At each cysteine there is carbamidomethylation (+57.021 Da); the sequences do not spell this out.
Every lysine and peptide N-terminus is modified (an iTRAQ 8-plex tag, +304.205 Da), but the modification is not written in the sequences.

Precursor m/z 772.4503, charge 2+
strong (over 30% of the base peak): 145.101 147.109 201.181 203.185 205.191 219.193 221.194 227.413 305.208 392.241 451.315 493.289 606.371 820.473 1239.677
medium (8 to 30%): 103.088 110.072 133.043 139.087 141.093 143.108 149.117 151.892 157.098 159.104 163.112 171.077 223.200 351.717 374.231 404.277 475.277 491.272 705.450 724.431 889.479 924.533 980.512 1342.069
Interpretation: STIVDCLK
ID confidence: almost certain
Other possibilities: nothing close
Modified residues: only the fixed ones | Intensity explained: 31% | Cleavages seen: 7 of 7 | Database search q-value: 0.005 | Measured neutral mass: 1542.886 Da
Peak assignments: imm(C(cam)) 133.04; intact tag 305.21; b1 392.24; y1 451.32; b2-H2O 475.28; b2 493.29; b3 606.37; b4 705.45; y3 724.43; b5 820.47; b6 980.51

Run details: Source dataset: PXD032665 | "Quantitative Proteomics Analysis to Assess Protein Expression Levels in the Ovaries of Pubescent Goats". The sample comes from Capra hircus. The sample: strain: Anhui white goat; material: ovary; itraq mix: prepubertal and pubertal ovaries. Protease used: trypsin. The measurements were made on Q Exactive HF.